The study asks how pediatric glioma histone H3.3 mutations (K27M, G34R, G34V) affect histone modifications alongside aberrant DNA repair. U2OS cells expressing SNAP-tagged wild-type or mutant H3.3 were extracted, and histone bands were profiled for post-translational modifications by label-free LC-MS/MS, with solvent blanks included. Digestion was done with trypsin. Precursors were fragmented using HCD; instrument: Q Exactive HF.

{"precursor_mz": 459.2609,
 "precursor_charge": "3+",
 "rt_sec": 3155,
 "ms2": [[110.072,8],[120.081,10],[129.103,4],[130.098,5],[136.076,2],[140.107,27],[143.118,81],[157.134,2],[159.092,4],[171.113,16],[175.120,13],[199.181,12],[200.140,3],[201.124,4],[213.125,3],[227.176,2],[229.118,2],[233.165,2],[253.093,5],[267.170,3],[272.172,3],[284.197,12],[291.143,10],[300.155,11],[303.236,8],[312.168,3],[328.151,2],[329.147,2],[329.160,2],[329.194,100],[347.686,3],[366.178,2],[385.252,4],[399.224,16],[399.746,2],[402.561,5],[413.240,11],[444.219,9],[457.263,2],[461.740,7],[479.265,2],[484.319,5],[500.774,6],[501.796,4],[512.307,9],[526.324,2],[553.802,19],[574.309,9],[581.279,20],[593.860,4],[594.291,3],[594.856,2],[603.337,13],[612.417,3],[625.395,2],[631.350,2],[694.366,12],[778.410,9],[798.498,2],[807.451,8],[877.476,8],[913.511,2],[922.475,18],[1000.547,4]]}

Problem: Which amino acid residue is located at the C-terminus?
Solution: It is arginine (R).

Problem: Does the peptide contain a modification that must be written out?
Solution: Yes. On the peptide: propionylation on K4.

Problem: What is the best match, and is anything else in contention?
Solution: {"GIVK[Propionyl]DIIHDPGR": "90%"}

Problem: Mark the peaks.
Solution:
175.120  y1
329.194  y3
444.219  y4
581.279  y5
291.143  y5++
694.366  y6
347.686  y6++
807.451  y7
922.475  y8
461.740  y8++
553.802  y9++
603.337  y10++
402.561  y10+++
171.113  b2
312.168  y3-NH3
143.118  a2
199.181  int(II-CO)
201.124  int(DI-CO)
227.176  int(II)
229.118  int(DI)
253.093  int(HD)
284.197  int(VK[Propionyl])
300.155  int(K[Propionyl]D)
366.178  int(IHD)
399.224  int(VK[Propionyl]D)
413.240  int(K[Propionyl]DI)
479.265  int(DIIH)
512.307  int(IVK[Propionyl]D)
526.324  int(K[Propionyl]DII)
110.072  imm(H)